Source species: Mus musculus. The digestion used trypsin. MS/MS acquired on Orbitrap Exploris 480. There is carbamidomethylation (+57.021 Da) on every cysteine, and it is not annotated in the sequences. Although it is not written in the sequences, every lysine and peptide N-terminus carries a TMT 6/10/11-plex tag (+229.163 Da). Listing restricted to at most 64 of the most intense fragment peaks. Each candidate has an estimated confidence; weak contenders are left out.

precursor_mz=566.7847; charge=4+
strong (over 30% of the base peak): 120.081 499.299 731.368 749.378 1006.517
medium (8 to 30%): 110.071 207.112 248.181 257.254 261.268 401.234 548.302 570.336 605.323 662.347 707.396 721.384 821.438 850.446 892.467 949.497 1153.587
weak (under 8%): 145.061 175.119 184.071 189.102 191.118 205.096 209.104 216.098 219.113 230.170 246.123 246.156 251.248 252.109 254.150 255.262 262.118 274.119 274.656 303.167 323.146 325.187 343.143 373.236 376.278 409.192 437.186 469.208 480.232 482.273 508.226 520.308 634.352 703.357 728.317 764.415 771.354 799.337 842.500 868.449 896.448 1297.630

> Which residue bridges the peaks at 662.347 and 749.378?
Spacing 87.031 -> serine (S), residue mass 87.032.

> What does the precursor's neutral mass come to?
The value is 2263.110 Da, the product of (m/z − 1.00728) and 4.

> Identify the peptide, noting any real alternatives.
* GNFGGSFAGSFGGAGGHAPGVAR (high)

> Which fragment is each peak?
- 110.071: immonium H
- 120.081: immonium F
- 145.061: GS internal
- 175.119: y1
- 191.118: FA-CO internal
- 205.096: FG internal
- 209.104: HA internal
- 216.098: AGS internal
- 219.113: FA internal
- 230.170: whole tag
- 246.156: y2
- 252.109: GGH internal
- 254.150: PGV internal
- 262.118: NF internal
- 323.146: AGGH internal
- 325.187: APGV internal
- 373.236: a2
- 401.234: b2
- 482.273: y5-NH3
- 499.299: y5
- 520.308: a3
- 548.302: b3
- 570.336: y6
- 605.323: b4
- 634.352: a5
- 662.347: b5
- 707.396: y7
- 721.384: a6
- 731.368: b6-H2O
- 749.378: b6
- 764.415: y8
- 821.438: y9
- 868.449: a7
- 892.467: y10
- 896.448: b7
- 949.497: y11
- 1006.517: y12
- 1153.587: y13
- 1297.630: y15

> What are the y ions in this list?
y1, y2, y5, y6, y7, y8, y9, y10, y11, y12, y13 and y15.

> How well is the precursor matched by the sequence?
The error is +0.5 ppm relative to the theoretical m/z of 566.7844.